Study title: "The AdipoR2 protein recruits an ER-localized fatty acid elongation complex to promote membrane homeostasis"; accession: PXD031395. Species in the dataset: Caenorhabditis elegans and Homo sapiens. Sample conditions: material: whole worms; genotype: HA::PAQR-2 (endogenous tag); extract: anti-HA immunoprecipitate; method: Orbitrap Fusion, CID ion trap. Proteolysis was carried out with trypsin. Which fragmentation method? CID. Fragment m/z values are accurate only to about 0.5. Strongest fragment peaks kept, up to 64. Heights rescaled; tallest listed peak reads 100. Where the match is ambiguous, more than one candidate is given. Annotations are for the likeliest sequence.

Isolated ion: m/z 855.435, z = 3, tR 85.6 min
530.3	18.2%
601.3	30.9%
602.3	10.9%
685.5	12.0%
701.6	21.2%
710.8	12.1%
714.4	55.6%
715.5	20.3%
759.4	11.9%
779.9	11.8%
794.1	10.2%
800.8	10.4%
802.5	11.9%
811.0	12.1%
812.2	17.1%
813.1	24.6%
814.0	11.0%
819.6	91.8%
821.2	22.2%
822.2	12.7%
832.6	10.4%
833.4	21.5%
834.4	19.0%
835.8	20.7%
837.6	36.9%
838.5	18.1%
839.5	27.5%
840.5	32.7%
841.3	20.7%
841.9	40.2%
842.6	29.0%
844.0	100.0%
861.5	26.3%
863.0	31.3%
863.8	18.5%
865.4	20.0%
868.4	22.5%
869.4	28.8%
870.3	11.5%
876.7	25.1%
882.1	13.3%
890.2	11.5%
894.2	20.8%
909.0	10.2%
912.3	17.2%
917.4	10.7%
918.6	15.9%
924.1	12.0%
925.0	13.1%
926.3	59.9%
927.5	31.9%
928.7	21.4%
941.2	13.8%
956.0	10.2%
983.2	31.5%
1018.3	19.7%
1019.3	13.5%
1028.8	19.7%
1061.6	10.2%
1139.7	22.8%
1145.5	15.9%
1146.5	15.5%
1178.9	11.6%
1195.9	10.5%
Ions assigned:
530.3,y4
601.3,y5
602.3,y5 isotope
714.4,y6
715.5,y6 isotope
819.6,b15(2+)
926.3,b18(2+)
1028.8,y10
1145.5,b11
Proposed sequence: IGAAIQEELGYNC[+45.9877]QTGGVIAEILR - fairly high
Modifications: methylthio (MMTS) blocking on C13 | Molecular formula: C110H182N30O36S2 | Explained intensity: 23% | Cleavages seen: 6 of 23 | Protein match: Nucleolar protein 56 (NOP56, O00567) | Taxon: Homo sapiens